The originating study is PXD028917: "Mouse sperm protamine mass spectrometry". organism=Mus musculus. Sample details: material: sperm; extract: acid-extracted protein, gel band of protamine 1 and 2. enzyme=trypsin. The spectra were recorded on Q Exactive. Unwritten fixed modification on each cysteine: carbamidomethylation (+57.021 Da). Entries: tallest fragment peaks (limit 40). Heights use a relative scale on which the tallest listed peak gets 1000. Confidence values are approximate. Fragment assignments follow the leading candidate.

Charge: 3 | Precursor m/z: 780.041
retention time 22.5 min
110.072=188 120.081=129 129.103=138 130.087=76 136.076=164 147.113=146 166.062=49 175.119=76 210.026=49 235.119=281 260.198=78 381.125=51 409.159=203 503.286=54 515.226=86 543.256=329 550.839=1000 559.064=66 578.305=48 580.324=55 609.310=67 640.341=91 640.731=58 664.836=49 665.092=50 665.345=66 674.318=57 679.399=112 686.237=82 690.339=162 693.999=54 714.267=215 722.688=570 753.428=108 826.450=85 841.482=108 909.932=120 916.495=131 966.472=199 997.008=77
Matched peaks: 147.113: y(1) +K, 503.286: y(4) +EQV, 640.341: y(5) +H, 753.428: y(6) +L, 916.495: y(7) +Y, 909.932: y(14)++, 966.472: y(15)++ +L, 722.688: y(17)+++ +PH, 129.103: y(1)-H2O, 130.087: y(1)-NH3, 690.339: y(11)-NH3++, 543.256: int YLHE, 110.072: Imm-H, 120.081: Imm-F, 136.076: Imm-Y
Best match: GDPHLCDFLETHYLHEQVK [strong, 90%]
Mods: only the fixed ones | Elemental formula: C104H152N28O32S | Calculated monoisotopic mass: 2337.0848 Da | Intensity explained: 45% | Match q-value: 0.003 | Source protein: Ferritin, mitochondrial (Ftmt, Q9D5H4) | Location: 181-199 | Species: Mus musculus | Observed mass: 2337.101 Da | Residues whose order the peaks leave open: G1-D2, P3-H4, C6-H12, E16-V18